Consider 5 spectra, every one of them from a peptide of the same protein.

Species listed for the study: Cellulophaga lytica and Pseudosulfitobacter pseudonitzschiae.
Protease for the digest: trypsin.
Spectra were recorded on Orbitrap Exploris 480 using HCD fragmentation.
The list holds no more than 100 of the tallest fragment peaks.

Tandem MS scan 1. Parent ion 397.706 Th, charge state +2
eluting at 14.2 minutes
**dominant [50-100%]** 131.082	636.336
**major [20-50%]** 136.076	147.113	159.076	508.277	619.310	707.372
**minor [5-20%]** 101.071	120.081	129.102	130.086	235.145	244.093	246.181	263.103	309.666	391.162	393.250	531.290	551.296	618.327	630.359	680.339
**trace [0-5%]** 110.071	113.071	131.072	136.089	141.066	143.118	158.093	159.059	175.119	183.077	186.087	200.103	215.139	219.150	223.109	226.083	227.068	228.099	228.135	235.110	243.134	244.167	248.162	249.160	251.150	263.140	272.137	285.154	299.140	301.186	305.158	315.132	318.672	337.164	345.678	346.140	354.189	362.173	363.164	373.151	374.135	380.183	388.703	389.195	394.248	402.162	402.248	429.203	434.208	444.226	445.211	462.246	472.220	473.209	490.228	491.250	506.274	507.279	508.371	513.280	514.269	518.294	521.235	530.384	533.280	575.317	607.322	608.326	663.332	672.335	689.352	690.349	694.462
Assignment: SAQDFVK (99%)
Assigned peaks: y1 = 147.11, y2 = 246.18, y3 = 393.25, y4 = 508.28, y5 = 636.34, y5^2 = 318.67, y6 = 707.37, y6^2 = 354.19, b2 = 159.08, b4 = 402.16, y1-18 = 129.10, y1-17 = 130.09, y4-17 = 491.25, y5-18 = 618.33, y5-17 = 619.31, y5-18^2 = 309.67, y6-17 = 690.35, y6-17^2 = 345.68, b2-18 = 141.07, a2 = 131.08, parent-18^2 = 388.70, parent-17^2 = 389.20, AQ internal = 200.10, DF-28 internal = 235.11, QD internal = 244.09, DF internal = 263.10, AQD internal = 315.13, DFV internal = 362.17, QDF internal = 391.16, QDFV internal = 490.23, Q immonium = 101.07, F immonium = 120.08

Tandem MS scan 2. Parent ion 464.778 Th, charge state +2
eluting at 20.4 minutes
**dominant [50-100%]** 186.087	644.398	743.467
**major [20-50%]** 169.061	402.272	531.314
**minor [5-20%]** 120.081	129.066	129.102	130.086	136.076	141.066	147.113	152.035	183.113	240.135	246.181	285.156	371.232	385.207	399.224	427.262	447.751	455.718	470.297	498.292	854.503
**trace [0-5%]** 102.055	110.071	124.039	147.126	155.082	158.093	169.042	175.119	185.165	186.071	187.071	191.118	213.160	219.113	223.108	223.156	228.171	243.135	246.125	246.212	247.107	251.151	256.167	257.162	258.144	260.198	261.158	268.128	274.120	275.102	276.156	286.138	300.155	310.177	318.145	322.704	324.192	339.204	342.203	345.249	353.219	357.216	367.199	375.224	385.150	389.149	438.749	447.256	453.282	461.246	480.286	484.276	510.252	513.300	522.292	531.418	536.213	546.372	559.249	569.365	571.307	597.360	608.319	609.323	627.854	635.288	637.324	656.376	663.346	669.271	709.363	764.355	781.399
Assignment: GQVLEGVVK (99%)
Assigned peaks: y1 = 147.11, y2 = 246.18, y3 = 345.25, y4 = 402.27, y5 = 531.31, y6 = 644.40, y6^2 = 322.70, y7 = 743.47, b2 = 186.09, b3 = 285.16, y1-18 = 129.10, y1-17 = 130.09, y2-18 = 228.17, y5-18 = 513.30, y8-17 = 854.50, y8-18^2 = 427.26, b2-17 = 169.06, b3-17 = 268.13, b5-17 = 510.25, a2 = 158.09, a3 = 257.16, VL-28 internal = 185.17, EG internal = 187.07, VL internal = 213.16, LE internal = 243.14, GVV internal = 256.17, EGV internal = 286.14, LEG internal = 300.16, VLE-18 internal = 324.19, VLE internal = 342.20, EGVV internal = 385.21, VLEG internal = 399.22, E immonium = 102.06

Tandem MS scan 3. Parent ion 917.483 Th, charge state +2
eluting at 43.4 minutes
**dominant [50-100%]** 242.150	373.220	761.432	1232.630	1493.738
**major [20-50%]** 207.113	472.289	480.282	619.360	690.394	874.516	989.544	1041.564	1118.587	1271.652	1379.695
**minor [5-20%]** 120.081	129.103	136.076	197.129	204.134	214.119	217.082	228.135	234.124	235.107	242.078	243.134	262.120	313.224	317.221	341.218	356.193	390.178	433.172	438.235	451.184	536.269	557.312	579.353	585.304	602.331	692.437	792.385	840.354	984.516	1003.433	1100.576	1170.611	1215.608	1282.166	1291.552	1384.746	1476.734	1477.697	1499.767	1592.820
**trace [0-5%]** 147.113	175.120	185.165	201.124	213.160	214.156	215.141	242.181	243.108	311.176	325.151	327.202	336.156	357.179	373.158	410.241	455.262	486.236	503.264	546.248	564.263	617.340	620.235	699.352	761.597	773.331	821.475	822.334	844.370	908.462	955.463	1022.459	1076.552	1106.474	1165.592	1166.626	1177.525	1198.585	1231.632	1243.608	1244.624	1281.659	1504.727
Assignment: GAIVNFNEDIAAFVPTR (99%)
Assigned peaks: y1 = 175.12, y3 = 373.22, y4 = 472.29, y5 = 619.36, y6 = 690.39, y7 = 761.43, y8 = 874.52, y9 = 989.54, y10 = 1118.59, y11 = 1232.63, y12 = 1379.70, y13 = 1493.74, y14 = 1592.82, b3 = 242.15, b4 = 341.22, b5 = 455.26, b6 = 602.33, b12 = 1215.61, y3-17 = 356.19, y10-18 = 1100.58, b5-17 = 438.24, b6-17 = 585.30, b7-17 = 699.35, b12-17 = 1198.59, a3 = 214.16, a4 = 313.22, IV-28 internal = 185.17, VP internal = 197.13, IV internal = 213.16, VN internal = 214.12, NF-28 internal = 234.12, NF internal = 262.12, IVN internal = 327.20, F immonium = 120.08

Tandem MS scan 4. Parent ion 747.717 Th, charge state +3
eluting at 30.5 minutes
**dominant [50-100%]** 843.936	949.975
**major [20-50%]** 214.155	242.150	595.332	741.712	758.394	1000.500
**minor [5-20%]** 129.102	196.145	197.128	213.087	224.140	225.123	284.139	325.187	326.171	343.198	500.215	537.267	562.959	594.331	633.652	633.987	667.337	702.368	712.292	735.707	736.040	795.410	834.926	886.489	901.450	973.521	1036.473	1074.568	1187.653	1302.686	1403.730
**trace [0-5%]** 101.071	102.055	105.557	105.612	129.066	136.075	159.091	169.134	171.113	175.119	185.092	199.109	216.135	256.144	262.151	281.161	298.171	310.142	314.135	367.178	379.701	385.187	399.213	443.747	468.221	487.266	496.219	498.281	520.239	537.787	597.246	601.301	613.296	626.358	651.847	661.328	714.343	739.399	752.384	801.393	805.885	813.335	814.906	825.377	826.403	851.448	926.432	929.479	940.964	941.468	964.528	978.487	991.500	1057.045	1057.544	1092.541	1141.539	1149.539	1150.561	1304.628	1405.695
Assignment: QLTPDPWTDITSKYPVHSR (99%)
Assigned peaks: y1 = 175.12, y2 = 262.15, y3 = 399.21, y4 = 498.28, y5 = 595.33, y5^2 = 298.17, y6 = 758.39, y6^2 = 379.70, y7 = 886.49, y7^2 = 443.75, y8 = 973.52, y8^2 = 487.27, y9 = 1074.57, y9^2 = 537.79, y10 = 1187.65, y10^2 = 594.33, y11 = 1302.69, y11^2 = 651.85, y12 = 1403.73, y12^2 = 702.37, y13^2 = 795.41, y14^2 = 843.94, y15^2 = 901.45, y16^2 = 949.98, y16^3 = 633.65, y17^2 = 1000.50, y17^3 = 667.34, y18^2 = 1057.05, b2 = 242.15, b3 = 343.20, y9-17 = 1057.54, y14-18^2 = 834.93, y16-18^2 = 940.96, y16-17^2 = 941.47, y17-18^2 = 991.50, b2-18 = 224.14, b2-17 = 225.12, b3-18 = 325.19, b3-17 = 326.17, b5-18 = 537.27, b9-18 = 1036.47, b14-18^2 = 814.91, a1 = 101.07, a2 = 214.16, parent-18^3 = 741.71, PV-28 internal = 169.13, TP-28 internal = 171.11, PD-28 internal = 185.09, PV internal = 197.13, TP internal = 199.11, PD internal = 213.09, SK internal = 216.14, PW-28 internal = 256.14, PW internal = 284.14, PDP internal = 310.14, TPD internal = 314.14, PWT-18 internal = 367.18, PWT internal = 385.19, PDPW internal = 496.22, DPWT internal = 500.22, PWTDI internal = 613.30, PDPWTD internal = 712.29, PWTDIT internal = 714.34, Y immonium = 136.08, W immonium = 159.09, y16^3 isotope = 633.99

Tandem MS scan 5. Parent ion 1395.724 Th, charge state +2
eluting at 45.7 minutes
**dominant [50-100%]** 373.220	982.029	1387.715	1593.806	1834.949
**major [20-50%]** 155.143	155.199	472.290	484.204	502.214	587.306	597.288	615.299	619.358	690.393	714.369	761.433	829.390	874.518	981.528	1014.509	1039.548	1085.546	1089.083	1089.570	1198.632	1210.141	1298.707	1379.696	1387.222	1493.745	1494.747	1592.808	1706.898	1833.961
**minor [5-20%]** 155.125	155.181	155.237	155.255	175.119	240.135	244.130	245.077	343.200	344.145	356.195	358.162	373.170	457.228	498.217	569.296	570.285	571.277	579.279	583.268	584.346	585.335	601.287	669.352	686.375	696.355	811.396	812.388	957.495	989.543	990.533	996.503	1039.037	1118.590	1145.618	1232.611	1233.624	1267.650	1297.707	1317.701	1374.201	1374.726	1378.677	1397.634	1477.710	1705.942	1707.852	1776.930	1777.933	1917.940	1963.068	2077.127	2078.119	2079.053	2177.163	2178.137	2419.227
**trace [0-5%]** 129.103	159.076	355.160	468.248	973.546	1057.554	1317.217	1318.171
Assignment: GTVDEIVDKGAIVNFNEDIAAFVPTR (99%)
Assigned peaks: y1 = 175.12, y3 = 373.22, y4 = 472.29, y5 = 619.36, y6 = 690.39, y7 = 761.43, y8 = 874.52, y9 = 989.54, y10 = 1118.59, y11 = 1232.61, y12 = 1379.70, y13 = 1493.75, y14 = 1592.81, y16 = 1776.93, y17 = 1833.96, y18^2 = 981.53, y19^2 = 1039.04, b2 = 159.08, b4 = 373.17, b5 = 502.21, b6 = 615.30, b7 = 714.37, b8 = 829.39, b9 = 957.50, b10 = 1014.51, b11 = 1085.55, b12 = 1198.63, b13 = 1297.71, y3-17 = 356.20, b3-18 = 240.14, b4-18 = 355.16, b5-18 = 484.20, b6-18 = 597.29, b7-18 = 696.36, b8-18 = 811.40, b10-18 = 996.50, a6 = 587.31, a7 = 686.38, a11 = 1057.55, parent-17^2 = 1387.22, DK internal = 244.13, DE internal = 245.08, VDK internal = 343.20, VDE internal = 344.15, DEI internal = 358.16, VDEI internal = 457.23, y11 isotope = 1233.62, b13 isotope = 1298.71, parent-17^2 isotope = 1387.72, y13 isotope = 1494.75, y14 isotope = 1593.81

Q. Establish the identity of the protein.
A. Small ribosomal subunit protein bS1 (Celly_0178, F0RGI8, Cellulophaga lytica).

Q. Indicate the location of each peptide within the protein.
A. GQVLEGVVK (237-245), SAQDFVK (362-368), QLTPDPWTDITSKYPVHSR (393-411), GTVDEIVDKGAIVNFNEDIAAFVPTR (501-526), GAIVNFNEDIAAFVPTR (510-526).

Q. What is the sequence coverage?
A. Covered: 61 of 610 residues = 10%.